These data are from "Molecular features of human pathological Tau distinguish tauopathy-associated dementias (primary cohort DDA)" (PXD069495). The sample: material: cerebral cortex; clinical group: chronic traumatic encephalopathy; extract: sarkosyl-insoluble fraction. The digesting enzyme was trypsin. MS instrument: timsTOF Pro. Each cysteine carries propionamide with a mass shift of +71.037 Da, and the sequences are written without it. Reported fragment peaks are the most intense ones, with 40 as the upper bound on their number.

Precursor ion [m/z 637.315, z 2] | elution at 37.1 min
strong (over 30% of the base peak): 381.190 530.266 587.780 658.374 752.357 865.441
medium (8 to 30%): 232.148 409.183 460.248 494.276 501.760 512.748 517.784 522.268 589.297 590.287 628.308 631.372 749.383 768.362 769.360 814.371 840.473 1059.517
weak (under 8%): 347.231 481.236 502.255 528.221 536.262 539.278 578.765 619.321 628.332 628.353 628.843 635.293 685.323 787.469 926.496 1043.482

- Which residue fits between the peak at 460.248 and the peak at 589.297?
  Peak-to-peak difference 129.049; matches glutamate (E), residue mass 129.043.

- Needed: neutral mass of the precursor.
  From (m/z − 1.00728) × 2 we get 1272.615 Da.

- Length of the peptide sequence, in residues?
  Length: 11 residues.

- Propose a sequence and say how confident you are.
  VDGHLYELDGR (prob. 99%)

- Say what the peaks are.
  460.25 -> y4, 589.30 -> y5, 752.36 -> y6, 865.44 -> y7, 501.76 -> y8^2+, 1059.52 -> y9, 530.27 -> y9^2+, 587.78 -> y10^2+, 409.18 -> b4, 522.27 -> b5, 685.32 -> b6, 814.37 -> b7, 578.77 -> y10-H2O^2+, 512.75 -> b9-H2O^2+, 381.19 -> a4, 628.31 -> p-H2O^2+